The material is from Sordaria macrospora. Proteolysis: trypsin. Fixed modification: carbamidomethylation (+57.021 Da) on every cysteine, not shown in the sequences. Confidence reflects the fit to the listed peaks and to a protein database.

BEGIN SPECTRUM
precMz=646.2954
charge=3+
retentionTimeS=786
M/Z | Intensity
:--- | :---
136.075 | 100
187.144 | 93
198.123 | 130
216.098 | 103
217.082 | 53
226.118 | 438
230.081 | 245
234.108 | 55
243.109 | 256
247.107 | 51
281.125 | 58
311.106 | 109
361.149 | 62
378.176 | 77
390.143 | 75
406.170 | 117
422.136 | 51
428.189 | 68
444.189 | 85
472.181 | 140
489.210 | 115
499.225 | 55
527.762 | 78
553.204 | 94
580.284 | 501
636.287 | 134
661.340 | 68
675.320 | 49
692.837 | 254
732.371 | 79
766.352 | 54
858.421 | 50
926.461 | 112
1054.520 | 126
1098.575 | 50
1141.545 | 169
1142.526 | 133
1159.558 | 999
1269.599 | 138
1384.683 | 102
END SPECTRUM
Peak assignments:
234.108 y2
428.189 y4
499.225 y5
636.287 y6
1159.558 y11
580.284 y11^2
1384.683 y13
692.837 y13^2
766.352 y14^2
243.109 b3
406.170 b4
553.204 b5
216.098 y2-18
217.082 y2-17
1141.545 y11-18
1142.526 y11-17
1269.599 y12-18
489.210 b5-64
378.176 a4
198.123 PQ-28 internal
226.118 PQ internal
311.106 YM[Oxidation] internal
661.340 PGLQQH internal
136.075 imm(Y)
Best candidate: GGQYM[Oxidation]PQPGLQQHAGHQS [0.90]
Mods: oxidation on M5
Chemical formula: C81H121N27O27S
Monoisotopic mass: 1935.8646 Da
Error: -0.1 ppm
Explained intensity: 75%
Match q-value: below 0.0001
Precursor neutral mass: 1935.864 Da
Residues whose order the peaks leave open: G1-Q3, P6-Q7, P8-Q12, G15-H16, Q17-S18